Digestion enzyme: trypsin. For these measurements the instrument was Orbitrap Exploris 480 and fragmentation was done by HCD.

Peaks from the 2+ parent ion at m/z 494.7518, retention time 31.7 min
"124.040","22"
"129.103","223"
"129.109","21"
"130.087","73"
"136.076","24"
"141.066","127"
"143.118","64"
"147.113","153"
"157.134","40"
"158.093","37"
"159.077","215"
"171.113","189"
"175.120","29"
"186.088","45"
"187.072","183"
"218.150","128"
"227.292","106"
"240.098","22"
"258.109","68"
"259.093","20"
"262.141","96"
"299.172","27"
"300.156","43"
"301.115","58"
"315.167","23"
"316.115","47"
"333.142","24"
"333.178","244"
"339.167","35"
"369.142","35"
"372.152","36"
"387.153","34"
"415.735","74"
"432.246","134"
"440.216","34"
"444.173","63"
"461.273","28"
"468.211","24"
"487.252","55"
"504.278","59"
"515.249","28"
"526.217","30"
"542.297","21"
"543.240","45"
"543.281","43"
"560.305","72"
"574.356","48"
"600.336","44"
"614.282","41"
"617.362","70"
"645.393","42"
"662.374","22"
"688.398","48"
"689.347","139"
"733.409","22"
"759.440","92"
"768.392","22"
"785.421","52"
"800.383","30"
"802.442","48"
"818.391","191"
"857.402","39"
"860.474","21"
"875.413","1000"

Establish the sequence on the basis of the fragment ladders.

Charge 2+ and m/z 494.7518 put the neutral mass of the precursor at 987.489 Da.

y series, read from the C-terminus, starting from water plus a proton (19.018):
y1 147.113: +128.095 = K
y2 262.141: +115.028 = D
y3 333.178: +71.037 = A
y4 432.246: +99.068 = V
y5 560.305: +128.059 = Q
y6 689.347: +129.042 = E
y7 818.391: +129.044 = E
y8 875.413: +57.022 = G
From the final y ion to the whole peptide (MH+): 113.08 = L/I

From a start of one proton (1.007), the b ions read from the N-terminal end:
b2 171.113: +170.106 = a gap (could be A + V, or G + L/I, in either order)
b3 300.156: +129.043 = E

The matched peptide is IGEEQVADK, calculated mass 987.487 Da. Note that the steps do not separate L from I.

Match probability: 99%
Fragment annotation: y1 = 147.11, y2 = 262.14, y3 = 333.18, y4 = 432.25, y5 = 560.31, y6 = 689.35, y7 = 818.39, y8 = 875.41, b2 = 171.11, b3 = 300.16, y1-H2O = 129.10, y1-NH3 = 130.09, y3-H2O = 315.17, y5-H2O = 542.30, y5-NH3 = 543.28, y7-H2O = 800.38, y8-H2O = 857.40, a2 = 143.12, GE-CO internal = 159.08, GE internal = 187.07, EQ-H2O internal = 240.10, EQ internal = 258.11, EE internal = 259.09, QVA internal = 299.17, GEE internal = 316.12, EEQ-H2O internal = 369.14, EEQ internal = 387.15, GEEQ internal = 444.17